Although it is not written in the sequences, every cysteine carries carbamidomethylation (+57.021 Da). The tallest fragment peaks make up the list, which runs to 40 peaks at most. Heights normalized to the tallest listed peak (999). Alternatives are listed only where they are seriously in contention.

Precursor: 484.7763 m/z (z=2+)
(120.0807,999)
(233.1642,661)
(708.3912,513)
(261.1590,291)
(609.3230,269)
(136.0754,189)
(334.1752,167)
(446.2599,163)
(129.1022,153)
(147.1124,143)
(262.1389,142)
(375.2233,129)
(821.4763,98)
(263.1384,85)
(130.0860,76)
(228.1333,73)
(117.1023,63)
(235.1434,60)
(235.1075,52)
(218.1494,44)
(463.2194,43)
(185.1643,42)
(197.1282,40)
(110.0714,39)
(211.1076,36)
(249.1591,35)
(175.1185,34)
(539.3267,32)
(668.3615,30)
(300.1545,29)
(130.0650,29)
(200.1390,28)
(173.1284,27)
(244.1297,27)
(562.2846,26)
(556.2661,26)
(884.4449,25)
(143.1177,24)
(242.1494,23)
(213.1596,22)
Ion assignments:
y1 +K: 147.11
y2 +D: 262.14
y3 +L: 375.22
y4 +A: 446.26
y5 +Y: 609.32
y6 +V: 708.39
y7 +L: 821.48
b2 +FL: 261.16
y1-H2O: 129.10
y1-NH3: 130.09
y2-H2O: 244.13
a2: 233.16
internal LV-CO: 185.16
internal LV: 213.16
internal YA: 235.11
internal VY-CO: 235.14
internal VY: 263.14
internal ALD: 300.15
internal VYA: 334.18
internal YALD: 463.22
imm(F): 120.08
imm(Y): 136.08
Top hit: FLVYALDK (99%)
Theoretical neutral mass: 967.5379 Da
Mass error: +0.2 ppm
Explained intensity: 87%
Stretches of unproven order: none

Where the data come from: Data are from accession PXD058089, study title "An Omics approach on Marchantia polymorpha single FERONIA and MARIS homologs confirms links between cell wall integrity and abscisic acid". Source species: Marchantia polymorpha. Sample conditions: run type: fraction series; material: thallus with rhizoids; pooled conditions: Tak-1, Tak-2, Mpfer-1, Mpmri-1; extract: strong cation exchange fractionation; fraction: SCX fraction 8. Digestion protease: trypsin. Spectra were recorded on Q Exactive Plus using HCD fragmentation.